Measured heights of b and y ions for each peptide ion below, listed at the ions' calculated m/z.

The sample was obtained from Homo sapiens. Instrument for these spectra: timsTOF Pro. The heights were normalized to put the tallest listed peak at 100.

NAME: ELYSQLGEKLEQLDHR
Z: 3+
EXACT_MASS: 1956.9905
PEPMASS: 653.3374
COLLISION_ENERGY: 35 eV
      Ion m/z    Height [%]    assignment
-----------------------------------------
      312.178            49            y2
      427.205            45            y3
      540.289            37            y4
      584.309             6          y9²⁺
      612.820            85         y10²⁺
      645.832            54         b11²⁺
      669.362            52         y11²⁺
      733.392            73         y12²⁺
      766.404            44         b13²⁺
      776.908            93         y13²⁺
      797.390           100            y6
      858.439            58         y14²⁺
      910.474            29            y7
     1038.569            20            y8
     1167.612            33            y9
     1224.633            40           y10
     1337.717            31           y11

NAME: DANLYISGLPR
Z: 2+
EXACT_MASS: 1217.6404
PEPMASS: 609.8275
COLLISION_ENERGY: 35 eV
      Ion m/z    Height [%]    assignment
-----------------------------------------
      301.114            52            b3
      414.198            46            b4
      442.277            75            y4
      529.309            62            y5
      642.393           100            y6
      805.457            96            y7
      918.541            39            y8
      947.483            77            b9
     1032.584            53            y9

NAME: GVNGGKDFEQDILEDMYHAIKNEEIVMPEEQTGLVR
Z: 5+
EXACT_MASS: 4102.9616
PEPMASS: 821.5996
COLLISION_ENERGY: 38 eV
      Ion m/z    Height [%]    assignment
-----------------------------------------
      274.187            55            y2
      387.271            74            y3
      444.293            54            y4
      514.772            75          y9²⁺
      545.341           100            y5
      574.254            39         b11²⁺
      580.292            59         y10²⁺
      673.399            46            y6
      802.442            61            y7
      931.484            33            y8
      936.480            61         y16²⁺
     1028.537            65            y9
     1028.541            38         y18²⁺
     1159.578            39           y10
     1258.646            17           y11

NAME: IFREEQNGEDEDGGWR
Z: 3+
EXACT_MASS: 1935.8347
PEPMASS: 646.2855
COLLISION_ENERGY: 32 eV
      Ion m/z    Height [%]    assignment
-----------------------------------------
      361.198            57            y2
      417.261            28            b3
      418.220            61            y3
      475.241            84            y4
      487.738           100          b8²⁺
      546.303            57            b4
      552.259            78          b9²⁺
      590.268            54            y5
      675.346            33            b5
      719.311            53            y6
      803.405            77            b6
      834.338            46            y7
      912.383            51         y15²⁺
      917.448            42            b7
      963.380            36            y8
      974.469            44            b8
     1020.402            27            y9
     1218.539            13           b10

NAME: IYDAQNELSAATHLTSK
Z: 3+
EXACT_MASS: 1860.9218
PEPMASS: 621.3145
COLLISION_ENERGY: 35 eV
      Ion m/z    Height [%]    assignment
-----------------------------------------
      335.193            52            y3
      392.182            44            b3
      448.277            91            y4
      463.219            73            b4
      585.336           100            y5
      686.383            96            y6
      705.320            55            b6
      757.420            72            y7
      828.457            51            y8
      915.489            74            y9
     1028.573            44           y10
     1157.616            53           y11

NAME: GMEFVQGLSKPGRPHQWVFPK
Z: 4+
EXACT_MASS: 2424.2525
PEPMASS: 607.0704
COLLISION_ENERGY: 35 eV
      Ion m/z    Height [%]    assignment
-----------------------------------------
      244.166            85            y2
      318.112            47            b3
      391.234            28            y3
      490.302            66            y4
      674.867           100         y11²⁺
      782.431            70         y13²⁺
      804.440            42            y6
      838.973            49         y14²⁺
      867.484            87         y15²⁺
      931.513            60         y16²⁺
     1038.552            32            y8
     1251.675            28           y10
     1348.727            46           y11

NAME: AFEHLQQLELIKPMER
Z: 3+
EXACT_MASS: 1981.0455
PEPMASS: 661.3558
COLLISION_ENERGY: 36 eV
      Ion m/z    Height [%]    assignment
-----------------------------------------
      485.214            48            b4
      532.255           100            y4
      548.775             5          b9²⁺
      564.826            67          y9²⁺
      598.298            73            b5
      628.855            40         y10²⁺
      660.350            72            y5
      726.357            60            b6
      749.427            60         y12²⁺
      773.434            37            y6
      774.433            47         b13²⁺
      817.956            46         y13²⁺
      854.416            34            b7
      886.518            30            y7
      967.500            27            b8
     1015.560            60            y8
     1096.542            36            b9
     1128.645            25            y9

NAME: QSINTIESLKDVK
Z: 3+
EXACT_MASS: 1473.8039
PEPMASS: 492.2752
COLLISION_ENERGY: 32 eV
      Ion m/z    Height [%]    assignment
-----------------------------------------
      246.181            83            y2
      361.208            77            y3
      466.277            85          y8²⁺
      489.303            76            y4
      602.387           100            y5
      689.419            62            y6
      818.462            72            y7
      931.546            47            y8
     1032.594            23            y9

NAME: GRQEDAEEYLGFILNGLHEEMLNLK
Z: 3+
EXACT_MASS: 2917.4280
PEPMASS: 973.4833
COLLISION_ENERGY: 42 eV
      Ion m/z    Height [%]    assignment
-----------------------------------------
      244.166             9          y4²⁺
      592.311            99         y10²⁺
      596.267            52         b10²⁺
      698.312            92         b12²⁺
      705.874            91         y12²⁺
     1078.444            36            b9
     1151.043            72         b20²⁺
     1191.528            33           b10
     1330.126            65         b23²⁺
     1395.618           100           b12

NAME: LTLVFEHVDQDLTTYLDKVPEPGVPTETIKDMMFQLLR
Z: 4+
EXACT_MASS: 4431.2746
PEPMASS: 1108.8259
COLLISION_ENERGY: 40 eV
      Ion m/z    Height [%]    assignment
-----------------------------------------
      676.414            46            y5
      861.950            51         y14²⁺
      939.530           100            b8
     1053.522            50            y8
     1101.568            59         y19²⁺
     1151.103            51         y20²⁺
     1164.610            45         b20²⁺
     1181.617            50            y9
     1182.615            29           b10
     1355.702            41         b24²⁺

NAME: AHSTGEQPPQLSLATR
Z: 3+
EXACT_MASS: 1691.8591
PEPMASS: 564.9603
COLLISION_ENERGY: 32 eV
      Ion m/z    Height [%]    assignment
-----------------------------------------
      296.135            71            b3
      347.204            92            y3
      394.735            51          y7²⁺
      454.204            37            b5
      460.288            71            y4
      491.788            86          y9²⁺
      547.320            61            y5
      583.247           100            b6
      617.297            58         b12²⁺
      660.404            63            y6
      711.306            89            b7
      788.462            64            y7
      885.515            60            y8
      982.568            31            y9

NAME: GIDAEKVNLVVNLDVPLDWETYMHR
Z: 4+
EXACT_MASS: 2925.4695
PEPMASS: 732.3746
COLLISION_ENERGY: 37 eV
      Ion m/z    Height [%]    assignment
-----------------------------------------
      312.178            42            y2
      443.218            25            y3
      470.759            27          b9²⁺
      569.243            54          y8²⁺
      606.282            49            y4
      614.314            28            b6
      674.311           100         y10²⁺
      683.390            12         b13²⁺
      707.329            25            y5
      713.383            31            b7
      723.845            47         y11²⁺
      781.359            35         y12²⁺
      827.426            42            b8
      836.372            39            y6
      894.922            35         y14²⁺
      940.510            32            b9
      944.457            38         y15²⁺
     1022.451            15            y7
     1039.578            36           b10
     1137.478            17            y8
     1138.647             4           b11
     1250.562            31            y9
     1347.615            19           y10

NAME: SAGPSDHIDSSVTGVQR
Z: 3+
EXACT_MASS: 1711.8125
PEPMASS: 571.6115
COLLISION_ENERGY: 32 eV
      Ion m/z    Height [%]    assignment
-----------------------------------------
      459.267            35            y4
      560.315           100            y5
      765.353            57            b8
      777.879            61         y15²⁺
      833.448            92            y8
     1061.559            64           y10

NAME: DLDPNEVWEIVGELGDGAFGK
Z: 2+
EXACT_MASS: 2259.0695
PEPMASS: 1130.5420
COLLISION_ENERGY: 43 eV
      Ion m/z    Height [%]    assignment
-----------------------------------------
      351.203            93            y3
      479.261            97            y5
      651.310            26            y7
      684.284            33            b6
      764.394            27            y8
      783.352            46            b7
      950.458            68           y10
      969.431           100            b8
     1049.526            56           y11
     1098.474            56            b9
     1162.610            23           y12
     1211.558            61           b10
     1310.626            54           b11
     1477.732            63           y14